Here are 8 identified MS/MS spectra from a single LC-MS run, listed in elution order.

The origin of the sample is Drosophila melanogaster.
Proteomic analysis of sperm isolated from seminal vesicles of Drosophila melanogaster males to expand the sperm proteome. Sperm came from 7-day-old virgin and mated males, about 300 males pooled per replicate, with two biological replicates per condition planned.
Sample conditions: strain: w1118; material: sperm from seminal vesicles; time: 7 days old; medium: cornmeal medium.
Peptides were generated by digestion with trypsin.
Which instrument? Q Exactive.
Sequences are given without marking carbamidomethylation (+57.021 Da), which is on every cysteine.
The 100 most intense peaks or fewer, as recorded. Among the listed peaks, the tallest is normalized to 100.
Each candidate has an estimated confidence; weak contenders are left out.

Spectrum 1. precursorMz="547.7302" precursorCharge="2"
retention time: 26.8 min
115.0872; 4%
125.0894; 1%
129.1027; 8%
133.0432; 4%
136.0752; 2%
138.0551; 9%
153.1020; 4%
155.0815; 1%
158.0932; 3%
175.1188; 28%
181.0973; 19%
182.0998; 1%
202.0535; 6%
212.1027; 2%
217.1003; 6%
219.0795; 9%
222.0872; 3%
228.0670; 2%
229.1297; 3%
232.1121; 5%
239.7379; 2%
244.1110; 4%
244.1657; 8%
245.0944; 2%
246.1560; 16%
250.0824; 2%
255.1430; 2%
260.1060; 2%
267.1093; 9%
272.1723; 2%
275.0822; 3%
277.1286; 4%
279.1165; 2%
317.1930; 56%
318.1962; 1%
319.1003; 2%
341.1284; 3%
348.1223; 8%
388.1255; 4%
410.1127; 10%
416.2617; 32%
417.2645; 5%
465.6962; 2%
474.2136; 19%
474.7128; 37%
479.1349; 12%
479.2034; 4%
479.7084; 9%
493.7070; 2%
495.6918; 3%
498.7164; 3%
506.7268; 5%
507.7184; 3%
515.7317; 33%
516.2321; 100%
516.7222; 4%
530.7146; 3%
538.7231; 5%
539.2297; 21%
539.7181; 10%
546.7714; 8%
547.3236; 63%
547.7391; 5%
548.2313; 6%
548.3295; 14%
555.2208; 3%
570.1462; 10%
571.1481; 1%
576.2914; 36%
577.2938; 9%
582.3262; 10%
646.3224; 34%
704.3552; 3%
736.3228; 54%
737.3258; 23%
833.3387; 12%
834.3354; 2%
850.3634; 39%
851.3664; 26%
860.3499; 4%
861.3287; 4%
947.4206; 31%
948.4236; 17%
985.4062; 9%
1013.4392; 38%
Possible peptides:
1) M(ox)PNCCVAAR, probability 99%
Mods: oxidation on M1
Elemental formula: C41H71N15O14S3
Calculated mass: 1093.4467 Da
Bond coverage: 8 of 8
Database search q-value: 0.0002
Taxon: Drosophila melanogaster
Fragment annotation:
133.0432 → C(cam) immonium
158.0932 → y1-NH3
175.1188 → y1
181.0973 → b2-CH4SO
182.0998 → b2-CH4SO isotope
212.1027 → internal-PN
217.1003 → a2
229.1297 → y2-NH3
232.1121 → internal-CV-CO
245.0944 → b2
246.1560 → y2
260.1060 → internal-CV
275.0822 → internal-NC
317.1930 → y3
318.1962 → y3 isotope
341.1284 → b3-H2O
416.2617 → y4
417.2645 → y4 isotope
465.6962 → y8-NH3++
474.2136 → y8++
515.7317 → precursor-CH4SO++
538.7231 → precursor-H2O++
576.2914 → y5
577.2938 → y5 isotope
736.3228 → y6
737.3258 → y6 isotope
833.3387 → y7-NH3
834.3354 → y7-NH3 isotope
850.3634 → y7
851.3664 → y7 isotope
947.4206 → y8
948.4236 → y8 isotope

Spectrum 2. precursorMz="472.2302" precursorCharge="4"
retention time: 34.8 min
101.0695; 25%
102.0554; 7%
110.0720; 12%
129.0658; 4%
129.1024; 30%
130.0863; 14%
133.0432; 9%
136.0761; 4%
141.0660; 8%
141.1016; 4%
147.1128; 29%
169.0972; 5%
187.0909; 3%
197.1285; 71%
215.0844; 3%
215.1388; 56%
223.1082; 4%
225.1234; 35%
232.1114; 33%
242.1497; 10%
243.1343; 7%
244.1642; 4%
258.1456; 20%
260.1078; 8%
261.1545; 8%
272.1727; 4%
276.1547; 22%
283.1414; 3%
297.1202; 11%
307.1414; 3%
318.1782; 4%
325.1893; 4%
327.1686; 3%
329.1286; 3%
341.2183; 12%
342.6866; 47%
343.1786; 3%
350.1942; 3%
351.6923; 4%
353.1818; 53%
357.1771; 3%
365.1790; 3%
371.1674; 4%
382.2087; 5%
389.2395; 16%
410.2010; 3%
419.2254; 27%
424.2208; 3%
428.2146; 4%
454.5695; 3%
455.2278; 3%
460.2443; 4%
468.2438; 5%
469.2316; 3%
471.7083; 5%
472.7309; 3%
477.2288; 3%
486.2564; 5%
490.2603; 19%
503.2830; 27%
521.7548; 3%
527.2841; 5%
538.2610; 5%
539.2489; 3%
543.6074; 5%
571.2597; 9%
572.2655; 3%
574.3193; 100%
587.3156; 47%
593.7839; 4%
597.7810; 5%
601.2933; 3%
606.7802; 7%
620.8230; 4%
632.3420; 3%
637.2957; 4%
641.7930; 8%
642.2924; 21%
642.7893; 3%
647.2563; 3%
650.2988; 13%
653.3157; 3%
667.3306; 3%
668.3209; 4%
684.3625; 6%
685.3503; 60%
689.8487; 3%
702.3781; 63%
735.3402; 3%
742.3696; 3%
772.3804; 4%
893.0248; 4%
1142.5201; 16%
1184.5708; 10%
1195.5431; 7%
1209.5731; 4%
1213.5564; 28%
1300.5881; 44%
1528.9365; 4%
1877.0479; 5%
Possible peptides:
1) CVSYHGRPPSASPATGNK, probability 99%
Mods: only the fixed ones
Elemental formula: C79H124N26O26S
Calculated mass: 1884.8901 Da
Bond coverage: 10 of 17
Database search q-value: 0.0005
Fragment annotation:
110.0720 → H immonium
129.1024 → y1-H2O
130.0863 → y1-NH3
133.0432 → a1
136.0761 → Y immonium
147.1128 → y1
232.1114 → a2
260.1078 → b2
261.1545 → y2
318.1782 → y3
327.1686 → internal-ASPA
329.1286 → b3-H2O
353.1818 → internal-PPSA
357.1771 → internal-SPAT
419.2254 → y4
490.2603 → y5
571.2597 → b10++
587.3156 → y6
597.7810 → b11-H2O++
606.7802 → b11++
641.7930 → b12-NH3++
647.2563 → b5
650.2988 → b12++
1195.5431 → b11-NH3
Probably mixed in: ELQANIEK (2+, m/z 472.76): b2 243.1343, y2 276.1547, y3 389.2395, y4 503.2830, y5 574.3193, y6 702.3781

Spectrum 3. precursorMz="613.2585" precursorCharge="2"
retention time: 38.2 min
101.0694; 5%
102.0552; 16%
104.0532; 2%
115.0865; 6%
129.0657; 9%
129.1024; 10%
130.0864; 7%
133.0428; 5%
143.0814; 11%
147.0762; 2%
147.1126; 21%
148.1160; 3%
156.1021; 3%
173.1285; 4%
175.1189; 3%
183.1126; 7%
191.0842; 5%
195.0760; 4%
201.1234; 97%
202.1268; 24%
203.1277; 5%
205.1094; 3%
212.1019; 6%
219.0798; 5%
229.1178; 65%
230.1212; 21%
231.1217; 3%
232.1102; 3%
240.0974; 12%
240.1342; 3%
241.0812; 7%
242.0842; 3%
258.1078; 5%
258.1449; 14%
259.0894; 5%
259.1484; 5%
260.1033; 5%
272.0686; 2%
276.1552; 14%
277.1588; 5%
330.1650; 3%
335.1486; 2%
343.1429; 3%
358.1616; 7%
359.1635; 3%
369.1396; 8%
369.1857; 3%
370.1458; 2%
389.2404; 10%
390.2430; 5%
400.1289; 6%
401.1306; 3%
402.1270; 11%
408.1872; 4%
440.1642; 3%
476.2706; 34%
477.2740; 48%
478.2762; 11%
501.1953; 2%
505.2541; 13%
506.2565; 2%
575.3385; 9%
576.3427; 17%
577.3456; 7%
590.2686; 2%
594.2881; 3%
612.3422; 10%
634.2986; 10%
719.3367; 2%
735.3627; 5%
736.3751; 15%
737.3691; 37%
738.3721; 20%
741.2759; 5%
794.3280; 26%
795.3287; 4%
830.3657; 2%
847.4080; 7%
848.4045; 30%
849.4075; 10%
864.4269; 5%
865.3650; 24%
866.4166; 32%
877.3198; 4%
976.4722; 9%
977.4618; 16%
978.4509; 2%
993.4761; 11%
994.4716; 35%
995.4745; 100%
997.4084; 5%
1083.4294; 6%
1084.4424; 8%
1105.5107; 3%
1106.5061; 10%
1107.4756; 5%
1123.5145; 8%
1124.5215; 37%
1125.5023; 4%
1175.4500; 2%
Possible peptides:
1) AASMACEGICR, probability 90%
Mods: only the fixed ones
Elemental formula: C46H80N16O17S3
Calculated mass: 1224.5049 Da
Bond coverage: 7 of 10
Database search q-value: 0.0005
Taxon: Drosophila melanogaster
Fragment annotation:
102.0552 → E immonium
104.0532 → M immonium
115.0865 → a2
133.0428 → C(cam) immonium
143.0814 → b2
175.1189 → y1
212.1019 → b3-H2O
335.1486 → y2
343.1429 → b4-H2O
505.2541 → y4
506.2565 → y4 isotope
634.2986 → y5
794.3280 → y6
795.3287 → y6 isotope
865.3650 → y7
1083.4294 → y9
1084.4424 → y9 isotope

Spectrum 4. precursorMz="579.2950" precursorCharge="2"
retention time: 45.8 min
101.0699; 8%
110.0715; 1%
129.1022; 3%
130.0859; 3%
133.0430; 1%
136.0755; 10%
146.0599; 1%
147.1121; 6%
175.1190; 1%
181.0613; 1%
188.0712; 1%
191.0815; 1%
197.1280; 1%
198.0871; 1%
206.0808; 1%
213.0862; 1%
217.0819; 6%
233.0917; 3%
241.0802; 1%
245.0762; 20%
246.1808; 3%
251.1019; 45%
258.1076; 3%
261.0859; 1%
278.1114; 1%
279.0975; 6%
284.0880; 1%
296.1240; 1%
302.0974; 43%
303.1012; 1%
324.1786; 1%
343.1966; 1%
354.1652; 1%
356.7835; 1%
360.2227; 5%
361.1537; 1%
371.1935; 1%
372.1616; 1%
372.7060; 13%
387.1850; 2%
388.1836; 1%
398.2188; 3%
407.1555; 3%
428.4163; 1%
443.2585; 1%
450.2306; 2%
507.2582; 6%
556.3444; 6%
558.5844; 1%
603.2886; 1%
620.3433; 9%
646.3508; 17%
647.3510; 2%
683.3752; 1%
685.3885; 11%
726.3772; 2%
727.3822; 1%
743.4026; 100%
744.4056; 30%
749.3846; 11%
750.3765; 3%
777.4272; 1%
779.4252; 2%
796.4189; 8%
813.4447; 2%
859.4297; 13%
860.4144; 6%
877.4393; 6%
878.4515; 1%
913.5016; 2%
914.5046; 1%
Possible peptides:
1) DEGLPPVSTSR, probability 98%
Mods: none
Elemental formula: C48H80N14O19
Calculated mass: 1156.5724 Da
Bond coverage: 6 of 10
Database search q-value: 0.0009
Fragment annotation:
175.1190 → y1
197.1280 → internal-PV
217.0819 → a2
245.0762 → b2
284.0880 → b3-H2O
302.0974 → b3
303.1012 → b3 isotope
450.2306 → y4
646.3508 → y6
647.3510 → y6 isotope
726.3772 → y7-NH3
727.3822 → y7-NH3 isotope
743.4026 → y7
744.4056 → y7 isotope
913.5016 → y9
914.5046 → y9 isotope

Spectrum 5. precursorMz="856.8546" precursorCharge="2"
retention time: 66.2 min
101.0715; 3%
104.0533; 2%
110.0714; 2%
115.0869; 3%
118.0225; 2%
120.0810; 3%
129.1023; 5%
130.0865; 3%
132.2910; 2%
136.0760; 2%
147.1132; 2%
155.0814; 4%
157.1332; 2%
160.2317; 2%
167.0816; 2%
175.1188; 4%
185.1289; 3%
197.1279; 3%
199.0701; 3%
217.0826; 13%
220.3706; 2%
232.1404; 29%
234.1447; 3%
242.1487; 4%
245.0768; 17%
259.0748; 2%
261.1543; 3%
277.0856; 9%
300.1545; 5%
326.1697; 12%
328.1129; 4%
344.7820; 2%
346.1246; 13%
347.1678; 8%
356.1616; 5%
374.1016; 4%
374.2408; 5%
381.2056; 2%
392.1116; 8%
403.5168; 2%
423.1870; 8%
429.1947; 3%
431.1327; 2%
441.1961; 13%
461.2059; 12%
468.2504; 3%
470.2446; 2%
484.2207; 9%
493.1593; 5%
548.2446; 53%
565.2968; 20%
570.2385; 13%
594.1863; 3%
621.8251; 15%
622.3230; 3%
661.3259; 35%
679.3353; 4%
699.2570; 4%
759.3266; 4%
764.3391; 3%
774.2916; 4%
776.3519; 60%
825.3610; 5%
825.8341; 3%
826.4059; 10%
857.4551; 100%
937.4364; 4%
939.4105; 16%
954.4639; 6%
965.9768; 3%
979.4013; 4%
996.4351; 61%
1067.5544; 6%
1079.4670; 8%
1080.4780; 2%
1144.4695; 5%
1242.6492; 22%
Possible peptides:
1) (pyro)-QITDEM(ox)GYDLSNDGR, probability 99%
Mods: cyclisation to pyroglutamate on the N-terminus and oxidation on M6
Elemental formula: C69H105N19O30S
Calculated mass: 1711.6995 Da
Bond coverage: 12 of 14
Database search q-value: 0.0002
Taxon: Drosophila melanogaster
Fragment annotation:
101.0715 → Q immonium
104.0533 → M immonium
136.0760 → Y immonium
175.1188 → y1
197.1279 → a2
199.0701 → internal-TD-H2O
217.0826 → internal-TD
232.1404 → y2
245.0768 → internal-DE
259.0748 → internal-EM(ox)-H2O
277.0856 → internal-EM(ox)
326.1697 → b3
328.1129 → internal-TDE-H2O
346.1246 → internal-TDE
347.1678 → y3
374.1016 → internal-DEM(ox)-H2O
392.1116 → internal-DEM(ox)
423.1870 → b4-H2O
441.1961 → b4
461.2059 → y4
493.1593 → internal-TDEM(ox)
548.2446 → y5
570.2385 → b5
661.3259 → y6
699.2570 → b6-H2O
759.3266 → y7-NH3
774.2916 → b7
776.3519 → y7
939.4105 → y8
979.4013 → y9-NH3
996.4351 → y9
1079.4670 → y10-CH4SO
1080.4780 → y10-CH4SO isotope

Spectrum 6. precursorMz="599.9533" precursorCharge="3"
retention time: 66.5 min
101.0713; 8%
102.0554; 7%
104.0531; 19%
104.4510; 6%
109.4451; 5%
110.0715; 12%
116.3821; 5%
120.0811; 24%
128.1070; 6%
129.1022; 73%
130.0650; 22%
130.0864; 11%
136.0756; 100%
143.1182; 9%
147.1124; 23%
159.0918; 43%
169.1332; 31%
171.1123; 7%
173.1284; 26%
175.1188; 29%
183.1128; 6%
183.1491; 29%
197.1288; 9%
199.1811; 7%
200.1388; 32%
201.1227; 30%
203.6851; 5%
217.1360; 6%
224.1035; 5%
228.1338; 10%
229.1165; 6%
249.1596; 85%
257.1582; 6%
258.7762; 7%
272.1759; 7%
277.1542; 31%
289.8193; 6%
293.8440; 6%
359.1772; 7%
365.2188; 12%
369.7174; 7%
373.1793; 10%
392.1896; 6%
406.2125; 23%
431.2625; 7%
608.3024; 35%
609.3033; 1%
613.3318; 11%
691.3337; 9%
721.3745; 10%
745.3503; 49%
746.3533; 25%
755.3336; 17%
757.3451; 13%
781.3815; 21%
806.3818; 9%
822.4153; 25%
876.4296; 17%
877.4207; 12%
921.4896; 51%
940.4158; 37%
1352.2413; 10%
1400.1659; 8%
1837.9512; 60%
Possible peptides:
1) SKVDEWINAM(ox)DQFAK, probability 90%
Mods: oxidation on M10
Elemental formula: C79H120N20O26S
Calculated mass: 1796.8403 Da
Bond coverage: 6 of 14
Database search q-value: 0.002
Taxon: Drosophila melanogaster
Fragment annotation:
101.0713 → Q immonium
102.0554 → E immonium
104.0531 → M immonium
120.0811 → F immonium
129.1022 → y1-H2O
130.0864 → y1-NH3
147.1124 → y1
159.0918 → W immonium
183.1128 → y3++
200.1388 → y2-H2O
201.1227 → y2-NH3
365.2188 → y3
373.1793 → b6++
608.3024 → y5
609.3033 → y5 isotope
745.3503 → b6
746.3533 → b6 isotope
755.3336 → y6
940.4158 → y8

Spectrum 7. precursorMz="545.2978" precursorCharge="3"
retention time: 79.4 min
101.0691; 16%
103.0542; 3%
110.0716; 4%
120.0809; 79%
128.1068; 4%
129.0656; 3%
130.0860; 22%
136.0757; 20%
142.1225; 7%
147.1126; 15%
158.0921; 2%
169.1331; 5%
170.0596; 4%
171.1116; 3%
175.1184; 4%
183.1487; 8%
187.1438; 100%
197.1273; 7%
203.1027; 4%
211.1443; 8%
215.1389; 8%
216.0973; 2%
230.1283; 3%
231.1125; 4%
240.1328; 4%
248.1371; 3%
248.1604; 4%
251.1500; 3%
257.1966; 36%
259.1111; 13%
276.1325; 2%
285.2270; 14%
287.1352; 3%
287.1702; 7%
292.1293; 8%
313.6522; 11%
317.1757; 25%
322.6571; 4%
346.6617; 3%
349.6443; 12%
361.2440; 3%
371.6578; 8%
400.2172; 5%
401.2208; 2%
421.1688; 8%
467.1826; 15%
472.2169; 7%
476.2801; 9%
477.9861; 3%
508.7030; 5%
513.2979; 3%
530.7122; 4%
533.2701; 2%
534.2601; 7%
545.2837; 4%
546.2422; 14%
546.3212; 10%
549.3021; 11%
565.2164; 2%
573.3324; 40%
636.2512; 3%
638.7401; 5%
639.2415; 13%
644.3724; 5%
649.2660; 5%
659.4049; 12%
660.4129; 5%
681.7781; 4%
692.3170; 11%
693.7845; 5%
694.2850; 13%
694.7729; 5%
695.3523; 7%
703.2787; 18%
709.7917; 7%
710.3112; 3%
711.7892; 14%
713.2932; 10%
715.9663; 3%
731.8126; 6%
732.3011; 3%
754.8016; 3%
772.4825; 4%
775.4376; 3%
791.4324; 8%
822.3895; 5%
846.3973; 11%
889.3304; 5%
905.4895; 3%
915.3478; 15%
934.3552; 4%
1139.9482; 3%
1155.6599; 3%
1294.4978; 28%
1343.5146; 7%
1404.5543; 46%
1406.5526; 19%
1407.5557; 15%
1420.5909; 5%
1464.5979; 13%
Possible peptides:
1) YQEIAEQILTNAIK, probability 90%
Mods: none
Elemental formula: C73H120N18O24
Calculated mass: 1632.8723 Da
Bond coverage: 6 of 13
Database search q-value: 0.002
Taxon: Drosophila melanogaster
Fragment annotation:
101.0691 → Q immonium
130.0860 → y1-NH3
136.0757 → Y immonium
147.1126 → y1
292.1293 → b2
421.1688 → b3
534.2601 → b4
659.4049 → y6
660.4129 → y6 isotope
772.4825 → y7

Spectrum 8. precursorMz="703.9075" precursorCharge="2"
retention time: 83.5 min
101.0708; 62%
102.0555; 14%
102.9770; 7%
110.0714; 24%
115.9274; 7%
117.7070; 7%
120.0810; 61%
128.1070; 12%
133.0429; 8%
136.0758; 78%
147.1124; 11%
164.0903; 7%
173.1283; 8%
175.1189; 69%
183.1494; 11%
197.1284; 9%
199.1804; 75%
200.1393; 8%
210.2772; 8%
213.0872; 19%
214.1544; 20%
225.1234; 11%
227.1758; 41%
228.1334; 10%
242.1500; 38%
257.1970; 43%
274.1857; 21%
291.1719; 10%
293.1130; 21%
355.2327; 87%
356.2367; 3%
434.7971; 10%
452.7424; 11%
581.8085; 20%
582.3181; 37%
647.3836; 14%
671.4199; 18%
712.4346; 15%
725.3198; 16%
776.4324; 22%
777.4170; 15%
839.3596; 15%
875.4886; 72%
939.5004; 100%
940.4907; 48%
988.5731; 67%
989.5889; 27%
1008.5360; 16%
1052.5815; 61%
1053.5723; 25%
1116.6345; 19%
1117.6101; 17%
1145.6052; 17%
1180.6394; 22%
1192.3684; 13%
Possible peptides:
1) ILQIYEM(ox)LLVR, probability 99%
Mods: oxidation on M7
Elemental formula: C65H111N15O17S
Calculated mass: 1405.8003 Da
Bond coverage: 7 of 10
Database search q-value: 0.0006
Taxon: Drosophila melanogaster
Fragment annotation:
101.0708 → Q immonium
102.0555 → E immonium
136.0758 → Y immonium
175.1189 → y1
199.1804 → a2
214.1544 → internal-LQ-CO
227.1758 → b2
242.1500 → internal-LQ
274.1857 → y2
293.1130 → internal-YE
355.2327 → b3
356.2367 → b3 isotope
582.3181 → y9-NH3++
647.3836 → y5
712.4346 → y6-CH4SO
776.4324 → y6
939.5004 → y7
1052.5815 → y8
1116.6345 → y9-CH4SO
1180.6394 → y9